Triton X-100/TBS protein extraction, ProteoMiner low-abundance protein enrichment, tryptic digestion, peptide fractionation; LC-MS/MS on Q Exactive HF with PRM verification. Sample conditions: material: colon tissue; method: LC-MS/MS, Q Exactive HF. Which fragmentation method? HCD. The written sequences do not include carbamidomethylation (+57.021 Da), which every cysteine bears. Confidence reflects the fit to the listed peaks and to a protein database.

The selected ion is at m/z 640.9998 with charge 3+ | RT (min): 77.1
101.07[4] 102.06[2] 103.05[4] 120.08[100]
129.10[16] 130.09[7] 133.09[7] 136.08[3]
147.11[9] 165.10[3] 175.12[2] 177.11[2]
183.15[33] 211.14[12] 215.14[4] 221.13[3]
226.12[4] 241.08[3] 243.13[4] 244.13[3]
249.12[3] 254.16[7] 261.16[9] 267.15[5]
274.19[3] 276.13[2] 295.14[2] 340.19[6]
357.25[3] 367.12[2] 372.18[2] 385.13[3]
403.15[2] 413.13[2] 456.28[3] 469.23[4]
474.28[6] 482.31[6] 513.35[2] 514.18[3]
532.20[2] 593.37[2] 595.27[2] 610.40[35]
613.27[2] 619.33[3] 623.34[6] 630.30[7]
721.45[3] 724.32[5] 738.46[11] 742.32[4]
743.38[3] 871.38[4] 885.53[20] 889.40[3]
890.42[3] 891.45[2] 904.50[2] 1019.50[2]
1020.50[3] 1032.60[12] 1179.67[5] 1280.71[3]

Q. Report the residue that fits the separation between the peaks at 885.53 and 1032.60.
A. It works out to 147.07, which fits phenylalanine (F) (residue mass 147.07).

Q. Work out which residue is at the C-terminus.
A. Lysine, symbol K.

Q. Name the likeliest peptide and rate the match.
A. {"PLEEGDTFFFQPRPLK": 0.99}

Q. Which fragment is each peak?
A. 101.07 is Q immonium, 102.06 is E immonium, 120.08 is F immonium, 129.10 is y1-H2O, 130.09 is y1-NH3, 147.11 is y1, 183.15 is a2, 211.14 is b2, 215.14 is internal LE-CO, 221.13 is internal TF-CO, 226.12 is internal QP, 243.13 is internal LE, 249.12 is internal TF, 254.16 is internal PR, 267.15 is internal FF-CO, 276.13 is internal FQ, 295.14 is internal FF, 340.19 is b3, 357.25 is y3, 469.23 is b4, 513.35 is y4, 593.37 is y5-NH3, 610.40 is y5, 724.32 is b7-H2O, 738.46 is y6, 742.32 is b7, 871.38 is b8-H2O, 885.53 is y7, 889.40 is b8, 1032.60 is y8, 1179.67 is y9, 1280.71 is y10

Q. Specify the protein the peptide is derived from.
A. Splicing factor 3B subunit 3 (SF3B3, Q15393), residues 378 to 393.

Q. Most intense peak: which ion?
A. The signal at m/z 120.08 is annotated F immonium: the immonium ion of phenylalanine.

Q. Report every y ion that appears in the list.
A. y1, y3, y4, y5, y6, y7, y8, y9 and y10.

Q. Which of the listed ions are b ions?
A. b2, b3, b4, b7 and b8.